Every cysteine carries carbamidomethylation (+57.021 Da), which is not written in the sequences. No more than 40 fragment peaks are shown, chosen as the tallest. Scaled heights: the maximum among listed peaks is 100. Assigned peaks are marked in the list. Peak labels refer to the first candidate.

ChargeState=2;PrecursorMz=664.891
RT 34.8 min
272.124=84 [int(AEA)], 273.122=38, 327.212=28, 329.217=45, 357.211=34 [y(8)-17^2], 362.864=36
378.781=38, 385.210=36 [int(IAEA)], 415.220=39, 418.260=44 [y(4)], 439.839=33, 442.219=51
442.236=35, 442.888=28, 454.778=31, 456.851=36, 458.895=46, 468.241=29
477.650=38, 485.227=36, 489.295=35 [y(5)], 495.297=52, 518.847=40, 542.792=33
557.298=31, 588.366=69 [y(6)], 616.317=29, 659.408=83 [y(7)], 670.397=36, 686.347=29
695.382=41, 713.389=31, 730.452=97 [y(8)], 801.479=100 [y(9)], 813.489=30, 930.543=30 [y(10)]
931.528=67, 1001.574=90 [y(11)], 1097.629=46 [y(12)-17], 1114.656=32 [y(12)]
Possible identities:
  TLIAEAAAVATVAK, 99%
Modified residues: none
Chemical formula: C59H105N15O19
Monoisotopic mass: 1327.7711 Da
Measured neutral mass: 1327.767 Da

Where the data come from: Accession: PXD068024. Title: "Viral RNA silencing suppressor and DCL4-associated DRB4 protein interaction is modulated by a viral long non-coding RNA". Biological source: Nicotiana benthamiana. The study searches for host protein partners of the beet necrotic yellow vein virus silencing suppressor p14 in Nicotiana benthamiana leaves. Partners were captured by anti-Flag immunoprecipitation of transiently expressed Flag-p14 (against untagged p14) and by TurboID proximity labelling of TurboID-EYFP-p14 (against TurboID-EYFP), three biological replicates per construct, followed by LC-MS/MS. Experimental condition: material: leaf; treatment: TurboID-EYFP-p14 (bait); extract: streptavidin enrichment of biotinylated proteins; dose: 200 µM biotin; time: 40 h post-infiltration plus 6 h biotin; method: timsTOF Pro 2, DDA. The protease here was trypsin.